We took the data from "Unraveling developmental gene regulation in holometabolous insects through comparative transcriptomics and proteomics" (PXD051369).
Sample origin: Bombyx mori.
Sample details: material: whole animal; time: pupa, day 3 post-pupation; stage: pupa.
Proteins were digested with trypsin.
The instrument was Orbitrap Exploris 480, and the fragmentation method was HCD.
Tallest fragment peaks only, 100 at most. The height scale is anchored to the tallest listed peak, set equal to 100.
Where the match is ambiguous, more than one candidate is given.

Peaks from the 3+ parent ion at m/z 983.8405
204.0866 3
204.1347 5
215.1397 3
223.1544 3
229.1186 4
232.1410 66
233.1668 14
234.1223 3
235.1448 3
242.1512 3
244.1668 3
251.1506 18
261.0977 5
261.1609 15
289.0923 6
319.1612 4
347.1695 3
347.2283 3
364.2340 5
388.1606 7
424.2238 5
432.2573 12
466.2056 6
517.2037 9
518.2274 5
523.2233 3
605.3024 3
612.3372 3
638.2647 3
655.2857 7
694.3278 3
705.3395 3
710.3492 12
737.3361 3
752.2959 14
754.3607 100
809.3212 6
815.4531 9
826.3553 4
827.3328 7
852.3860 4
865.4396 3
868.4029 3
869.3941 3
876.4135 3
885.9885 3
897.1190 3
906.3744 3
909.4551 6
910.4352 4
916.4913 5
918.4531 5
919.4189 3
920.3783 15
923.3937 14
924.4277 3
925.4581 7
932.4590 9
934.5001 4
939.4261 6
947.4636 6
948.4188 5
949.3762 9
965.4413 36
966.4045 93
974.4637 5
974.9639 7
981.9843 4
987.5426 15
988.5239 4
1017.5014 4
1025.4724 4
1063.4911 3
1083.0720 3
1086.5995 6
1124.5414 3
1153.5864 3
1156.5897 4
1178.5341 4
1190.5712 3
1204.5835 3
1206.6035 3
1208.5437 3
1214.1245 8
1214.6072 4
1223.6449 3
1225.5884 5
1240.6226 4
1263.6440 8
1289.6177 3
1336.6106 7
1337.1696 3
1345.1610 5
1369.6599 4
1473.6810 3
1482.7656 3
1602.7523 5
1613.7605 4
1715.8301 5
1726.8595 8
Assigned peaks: {"347.2283": "y3 +SIK", "605.3024": "y5 +EE", "815.4531": "y7 +PI", "916.4913": "y8 +T", "987.5426": "y9 +A", "1086.5995": "y10 +V", "1223.6449": "y11 +H", "612.3372": "y11 2+", "1083.0720": "y21 2+", "1156.5897": "y22 2+ +F", "1214.1245": "y23 2+ +D", "1263.6440": "y24 2+ +V", "1345.1610": "y25 2+ +Y", "897.1190": "y25 3+", "261.1609": "b2 +LF", "424.2238": "b3 +Y", "1613.7605": "b15", "1726.8595": "b16 +L", "932.4590": "b17 2+ +H", "981.9843": "b18 2+ +V", "1017.5014": "b19 2+ +A", "1124.5414": "b10-H2O", "1337.1696": "b25-NH3 2+", "233.1668": "a2"}
Matches: {"LFYVDFGGSRPTGSELHVATPIEESIK": 0.99}
Modified residues: none | Chemical formula: C134H205N33O42 | Calculated mass: 2948.4920 Da | Explained intensity: 18% | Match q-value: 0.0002 | Precursor neutral mass: 2948.500 Da